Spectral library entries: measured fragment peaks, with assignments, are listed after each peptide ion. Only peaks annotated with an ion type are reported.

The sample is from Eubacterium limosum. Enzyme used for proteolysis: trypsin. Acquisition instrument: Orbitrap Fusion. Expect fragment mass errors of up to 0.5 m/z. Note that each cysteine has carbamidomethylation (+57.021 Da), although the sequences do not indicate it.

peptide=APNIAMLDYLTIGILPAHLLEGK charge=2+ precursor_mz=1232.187
- 696.6[16.2%] y6
- 864.6[41.1%] y8
- 865.4[19.2%] y8 isotope
- 959.7[10.5%] y9-H2O
- 977.5[40.0%] y9
- 978.6[9.1%] y9 isotope
- 1102.7[12.1%] b10
- 1103.6[10.0%] b10 isotope
- 1147.7[100.0%] y11
- 1148.7[45.3%] y11 isotope
- 1260.9[31.3%] y12
- 1298.8[23.8%] b12-H2O
- 1355.7[30.4%] b13-H2O
- 1362.0[50.9%] y13
- 1363.0[19.1%] y13 isotope
- 1468.8[9.9%] b14-H2O
- 1474.9[11.6%] y14
- 1476.0[11.7%] y14 isotope
- 1638.1[20.2%] y15
- 1753.0[9.6%] y16
Confidence: 99%

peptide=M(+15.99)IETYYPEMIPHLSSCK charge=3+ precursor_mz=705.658
- 233.2[7.9%] a2
- 261.2[8.0%] b2
- 390.2[13.1%] b3
- 471.4[5.2%] y8++
- 491.4[4.8%] b4
- 650.0[51.2%] y11++
- 731.6[51.3%] y12++ or y6
- 813.1[25.4%] y13++
- 828.4[23.8%] y7
- 829.5[8.4%] y7 isotope
- 863.6[58.6%] y14++
- 928.1[100.0%] y15++
- 1298.7[6.5%] y11
Confidence: 99%

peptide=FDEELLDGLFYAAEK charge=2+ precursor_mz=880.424
- 418.4[19.3%] y4
- 581.2[21.3%] y5
- 634.3[44.2%] b5
- 728.5[83.7%] y6
- 747.4[23.5%] b6
- 862.3[61.6%] b7
- 871.6[64.1%] precursor-H2O++
- 898.4[100.0%] y8
- 899.3[35.4%] y8 isotope
- 1013.5[65.9%] y9
- 1014.5[45.0%] y9 isotope
- 1032.6[48.3%] b9
- 1126.6[84.8%] y10
- 1127.6[18.5%] y10 isotope
- 1239.8[33.5%] y11
- 1240.6[18.7%] y11 isotope
- 1342.7[23.5%] b11
- 1413.7[23.2%] b12
- 1613.7[26.6%] b14
Confidence: 99%

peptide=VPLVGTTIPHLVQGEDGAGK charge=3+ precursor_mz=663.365
- 292.3[2.9%] b3-H2O
- 310.1[14.2%] b3
- 564.9[18.5%] b11++
- 604.6[26.6%] y12++
- 630.7[81.6%] y19+++
- 633.3[6.4%] y7
- 743.4[2.5%] y8-H2O
- 761.4[4.4%] y8
- 762.4[18.2%] y15++ or b15-H2O++
- 781.6[17.6%] b8
- 790.7[100.0%] y16++
- 840.3[40.6%] y17++
- 860.6[18.7%] y9 or b9-H2O
- 896.7[32.8%] y18++
- 973.6[5.8%] y10
- 974.5[4.1%] y10 isotope
- 1207.6[10.1%] y12
- 1208.7[6.5%] y12 isotope
Confidence: 99%

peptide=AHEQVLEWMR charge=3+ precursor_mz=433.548
- 175.2[7.9%] y1
- 246.7[10.0%] y3++
- 283.3[11.6%] b5++
- 306.2[10.6%] y2
- 311.4[12.4%] y4++
- 339.9[97.6%] b6++
- 367.9[30.8%] y5++
- 404.3[60.4%] b7++
- 466.2[7.8%] b4
- 492.3[65.8%] y3
- 493.3[14.5%] y3 isotope
- 497.5[14.5%] b8++
- 565.3[64.0%] b5
- 566.3[16.2%] b5 isotope
- 621.3[100.0%] y4
- 622.3[30.6%] y4 isotope
- 678.3[13.9%] b6
- 679.4[5.1%] b6 isotope
- 734.3[10.2%] y5
- 735.4[4.6%] y5 isotope
- 807.4[4.3%] b7
Confidence: 99%

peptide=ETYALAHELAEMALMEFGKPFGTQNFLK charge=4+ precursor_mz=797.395
- 526.5[71.6%] y9++
- 619.1[22.7%] y11++
- 692.6[36.6%] y12++
- 716.2[55.1%] b13++
- 758.4[8.0%] a7 or y20+++
- 772.4[78.2%] b14++
- 807.5[7.3%] y7
- 822.6[100.0%] y14++
- 838.2[26.0%] b15++
- 879.2[45.2%] y15++
- 914.8[32.6%] y16++
- 980.2[14.6%] y17++
- 1004.5[20.1%] b18++
- 1014.3[35.2%] b27+++
- 1028.5[8.4%] b9
- 1051.6[12.6%] y9
- 1068.7[57.4%] b19++
- 1190.6[5.4%] b21++
- 1341.6[9.7%] b12-H2O
- 1430.8[9.9%] b13
Confidence: 98%